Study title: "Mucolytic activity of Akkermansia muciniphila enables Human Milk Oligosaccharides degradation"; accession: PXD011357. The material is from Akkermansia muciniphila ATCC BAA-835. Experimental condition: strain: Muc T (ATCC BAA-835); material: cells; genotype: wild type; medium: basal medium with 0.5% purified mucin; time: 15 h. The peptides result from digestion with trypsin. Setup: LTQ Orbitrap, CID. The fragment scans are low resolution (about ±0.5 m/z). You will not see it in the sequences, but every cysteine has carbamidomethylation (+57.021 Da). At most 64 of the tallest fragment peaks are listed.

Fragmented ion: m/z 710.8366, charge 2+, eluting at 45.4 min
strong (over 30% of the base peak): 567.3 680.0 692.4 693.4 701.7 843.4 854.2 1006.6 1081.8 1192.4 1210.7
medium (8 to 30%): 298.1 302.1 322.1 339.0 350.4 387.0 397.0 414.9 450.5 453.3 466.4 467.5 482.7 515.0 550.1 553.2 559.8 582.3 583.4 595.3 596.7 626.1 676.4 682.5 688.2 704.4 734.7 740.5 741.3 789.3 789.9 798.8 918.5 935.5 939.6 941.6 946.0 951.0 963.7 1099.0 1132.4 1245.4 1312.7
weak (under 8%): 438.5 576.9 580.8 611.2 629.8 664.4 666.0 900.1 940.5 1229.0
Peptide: LDGEYYLNMFR
How sure: 99%
Modifications: none
Precursor mass error: +6.6 ppm
Intensity explained: 43%
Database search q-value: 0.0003
Protein: NAD-dependent epimerase/dehydratase (Amuc_0029, B2UL87)
Position in protein: 145-155
Organism: Akkermansia muciniphila
Measured neutral mass: 1419.659 Da
Residues the ladder does not order: L1-D2, G3-E4, F10-R11
Peak assignments: y7 at 1006.6; y6 at 843.4; p-H2O^2 at 701.7; y5 at 680.0; b7 at 854.2; y4 at 567.3; y9 at 1192.4; y9^2 at 596.7; a4 at 387.0; b4 at 414.9; b6 at 741.3; b4-H2O at 397.0; y2 at 322.1; y3 at 453.3; y4-NH3 or a5 at 550.1